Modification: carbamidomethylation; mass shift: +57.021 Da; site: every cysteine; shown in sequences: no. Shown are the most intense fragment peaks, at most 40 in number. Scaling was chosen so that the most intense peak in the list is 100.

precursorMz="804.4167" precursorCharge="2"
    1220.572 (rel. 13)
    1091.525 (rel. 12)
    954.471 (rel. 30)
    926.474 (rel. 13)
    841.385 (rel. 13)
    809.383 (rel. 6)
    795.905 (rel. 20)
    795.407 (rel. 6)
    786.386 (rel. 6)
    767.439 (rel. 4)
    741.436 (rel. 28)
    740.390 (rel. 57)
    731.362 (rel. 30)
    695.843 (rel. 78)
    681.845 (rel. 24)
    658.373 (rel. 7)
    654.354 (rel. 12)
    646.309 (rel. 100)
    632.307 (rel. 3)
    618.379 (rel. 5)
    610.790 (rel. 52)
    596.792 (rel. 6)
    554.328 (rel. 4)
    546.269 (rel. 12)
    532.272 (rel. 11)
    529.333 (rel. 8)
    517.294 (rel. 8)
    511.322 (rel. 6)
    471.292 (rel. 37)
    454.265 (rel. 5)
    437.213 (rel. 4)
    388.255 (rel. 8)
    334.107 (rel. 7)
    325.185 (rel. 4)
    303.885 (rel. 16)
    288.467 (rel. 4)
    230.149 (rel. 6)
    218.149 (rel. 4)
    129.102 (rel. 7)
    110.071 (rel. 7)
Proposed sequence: RGSNTTSHLHQ[+0.9840]AVAK
Confidence: 0.99
Modifications: deamidation on Q11; Formula: C66H110N24O23; Backbone bonds with an ion: 7 of 14; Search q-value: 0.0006; Protein: Cytochrome b-c1 complex subunit 2, mitochondrial (UQCRC2, P22695); Species: Homo sapiens; Observed mass: 1606.819 Da
Annotation: 646.309 b12²⁺, 695.843 b13²⁺, 610.790 b11²⁺, 954.471 b9, 731.362 b14²⁺, 795.905 precursor-NH3²⁺, 1220.572 b11, 841.385 b8, 926.474 a9, 1091.525 b10, 654.354 y6, 546.269 b10²⁺, 388.255 y4, 517.294 y5, 129.102 y1-H2O, 110.071 H immonium, 795.407 precursor-H2O²⁺, 437.213 int HQ[+0.9840]AV, 218.149 y2, 767.439 y7

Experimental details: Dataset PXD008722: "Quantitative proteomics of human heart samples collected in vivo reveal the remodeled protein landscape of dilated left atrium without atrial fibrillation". This one is from Homo sapiens. Recorded for this sample: material: right atrium biopsy; clinical group: mitral valve regurgitation; fraction: 12. Proteins were subjected to digestion with trypsin. Precursors were fragmented using HCD; instrument: Q Exactive.